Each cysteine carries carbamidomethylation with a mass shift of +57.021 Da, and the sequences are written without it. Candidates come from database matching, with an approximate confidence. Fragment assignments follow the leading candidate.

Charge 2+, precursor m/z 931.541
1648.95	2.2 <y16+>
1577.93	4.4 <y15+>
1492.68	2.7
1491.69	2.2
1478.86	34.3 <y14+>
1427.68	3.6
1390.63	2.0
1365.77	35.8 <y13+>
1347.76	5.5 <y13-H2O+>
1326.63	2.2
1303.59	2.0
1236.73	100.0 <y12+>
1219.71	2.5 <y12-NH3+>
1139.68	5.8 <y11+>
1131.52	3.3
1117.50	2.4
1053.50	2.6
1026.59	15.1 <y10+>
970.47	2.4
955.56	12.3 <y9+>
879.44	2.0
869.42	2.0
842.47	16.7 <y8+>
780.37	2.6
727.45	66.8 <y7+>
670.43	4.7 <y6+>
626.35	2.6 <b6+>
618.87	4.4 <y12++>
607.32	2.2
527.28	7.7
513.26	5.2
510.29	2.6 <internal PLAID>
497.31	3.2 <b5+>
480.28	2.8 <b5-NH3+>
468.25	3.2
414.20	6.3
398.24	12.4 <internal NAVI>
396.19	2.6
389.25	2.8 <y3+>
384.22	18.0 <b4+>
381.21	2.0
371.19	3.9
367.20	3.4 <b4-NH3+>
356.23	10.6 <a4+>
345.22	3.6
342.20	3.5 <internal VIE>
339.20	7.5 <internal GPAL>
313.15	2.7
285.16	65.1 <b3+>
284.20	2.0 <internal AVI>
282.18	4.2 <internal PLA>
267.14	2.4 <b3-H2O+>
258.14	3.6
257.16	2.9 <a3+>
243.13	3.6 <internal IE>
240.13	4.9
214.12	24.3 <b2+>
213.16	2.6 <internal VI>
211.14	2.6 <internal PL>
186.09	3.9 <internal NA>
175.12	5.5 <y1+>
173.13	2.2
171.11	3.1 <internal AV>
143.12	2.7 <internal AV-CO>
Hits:
#1 VNAVIEPLAIDGPALTIR	almost certain, 99%
PTMs: none
Elemental formula: C84H144N22O25
Bond coverage: 13 of 17
Neutral mass: 1861.067 Da
Order not shown by the fragments: V1-N2, P13-L15, T16-I17

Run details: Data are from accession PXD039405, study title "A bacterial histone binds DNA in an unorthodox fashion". Cleaved with trypsin. Fragmentation technique: HCD.